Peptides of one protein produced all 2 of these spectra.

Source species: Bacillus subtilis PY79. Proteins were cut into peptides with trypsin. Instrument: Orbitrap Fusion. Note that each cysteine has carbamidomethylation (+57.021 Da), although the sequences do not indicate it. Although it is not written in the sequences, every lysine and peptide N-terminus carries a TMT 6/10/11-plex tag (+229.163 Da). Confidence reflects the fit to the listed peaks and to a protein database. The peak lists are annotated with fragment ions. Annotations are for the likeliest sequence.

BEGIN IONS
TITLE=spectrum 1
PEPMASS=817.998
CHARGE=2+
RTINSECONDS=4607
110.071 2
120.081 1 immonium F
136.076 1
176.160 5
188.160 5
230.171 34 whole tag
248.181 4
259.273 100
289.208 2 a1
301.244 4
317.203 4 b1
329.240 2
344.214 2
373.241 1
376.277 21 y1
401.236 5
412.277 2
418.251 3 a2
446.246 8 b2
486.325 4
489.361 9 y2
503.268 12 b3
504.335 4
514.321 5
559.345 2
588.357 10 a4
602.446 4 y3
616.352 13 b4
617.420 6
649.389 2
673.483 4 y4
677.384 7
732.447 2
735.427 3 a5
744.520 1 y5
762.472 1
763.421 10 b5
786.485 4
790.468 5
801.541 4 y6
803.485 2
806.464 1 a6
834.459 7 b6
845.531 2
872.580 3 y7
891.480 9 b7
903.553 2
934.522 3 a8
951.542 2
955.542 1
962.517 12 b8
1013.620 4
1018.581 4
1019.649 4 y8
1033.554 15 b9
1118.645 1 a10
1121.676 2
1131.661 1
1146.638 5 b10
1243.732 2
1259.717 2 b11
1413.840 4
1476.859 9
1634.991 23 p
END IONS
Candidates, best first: {"SEGIFAGAAIIK": "99%"}

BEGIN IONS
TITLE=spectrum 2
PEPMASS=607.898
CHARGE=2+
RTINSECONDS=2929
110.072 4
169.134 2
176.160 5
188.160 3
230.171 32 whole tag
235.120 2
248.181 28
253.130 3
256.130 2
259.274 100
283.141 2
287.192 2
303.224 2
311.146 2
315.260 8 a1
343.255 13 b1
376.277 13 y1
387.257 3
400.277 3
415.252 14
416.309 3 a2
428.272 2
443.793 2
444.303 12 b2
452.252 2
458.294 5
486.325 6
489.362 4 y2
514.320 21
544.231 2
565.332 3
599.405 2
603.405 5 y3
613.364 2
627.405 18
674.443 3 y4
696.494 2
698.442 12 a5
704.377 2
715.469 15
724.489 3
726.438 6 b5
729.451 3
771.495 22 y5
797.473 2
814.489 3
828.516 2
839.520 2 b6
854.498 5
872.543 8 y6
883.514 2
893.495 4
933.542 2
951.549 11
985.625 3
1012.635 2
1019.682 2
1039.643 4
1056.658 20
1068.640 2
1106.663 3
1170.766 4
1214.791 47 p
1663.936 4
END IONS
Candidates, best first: {"LTPANIK": "99%"}

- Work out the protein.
  Probable nicotinate-nucleotide pyrophosphorylase [carboxylating] (nadC, P39666).

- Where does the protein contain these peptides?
  SEGIFAGAAIIK (42-53), LTPANIK (227-233).

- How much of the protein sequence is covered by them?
  Covered residues: 19/289 (7%).